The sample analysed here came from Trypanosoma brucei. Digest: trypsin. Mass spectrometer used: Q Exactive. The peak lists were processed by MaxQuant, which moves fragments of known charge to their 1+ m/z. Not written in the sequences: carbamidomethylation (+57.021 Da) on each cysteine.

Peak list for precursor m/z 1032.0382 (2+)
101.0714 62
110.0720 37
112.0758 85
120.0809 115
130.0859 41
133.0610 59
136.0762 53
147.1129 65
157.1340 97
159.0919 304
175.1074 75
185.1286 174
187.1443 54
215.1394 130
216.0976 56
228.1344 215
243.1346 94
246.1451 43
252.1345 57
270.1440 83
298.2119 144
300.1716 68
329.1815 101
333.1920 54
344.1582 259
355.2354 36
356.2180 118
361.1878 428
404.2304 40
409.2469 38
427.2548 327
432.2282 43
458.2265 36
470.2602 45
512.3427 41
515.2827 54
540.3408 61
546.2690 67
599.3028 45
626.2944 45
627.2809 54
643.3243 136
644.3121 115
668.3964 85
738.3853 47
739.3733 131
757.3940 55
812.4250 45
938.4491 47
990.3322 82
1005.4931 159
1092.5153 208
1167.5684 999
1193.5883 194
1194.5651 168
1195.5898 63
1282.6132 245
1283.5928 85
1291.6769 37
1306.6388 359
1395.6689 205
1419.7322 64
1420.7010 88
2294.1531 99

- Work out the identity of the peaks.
  147.1129: y1
812.4250: y7
1167.5684: y10
1395.6689: y12
185.1286: b2
298.2119: b3
427.2548: b4
540.3408: b5
668.3964: b6
130.0859: y1-NH3
409.2469: b4-H2O
157.1340: a2
512.3427: a5
355.2354: int LQL
356.2180: int ILE
470.2602: int LQLD
101.0714: immonium Q
120.0809: immonium F
136.0762: immonium Y

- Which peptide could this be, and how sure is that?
  AILELQLDPEEAYQGFVK (prob. 99%)

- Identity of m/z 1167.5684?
  That's y10 at m/z 1167.5684, in other words the last 10 residues (PEEAYQGFVK), charge 1+.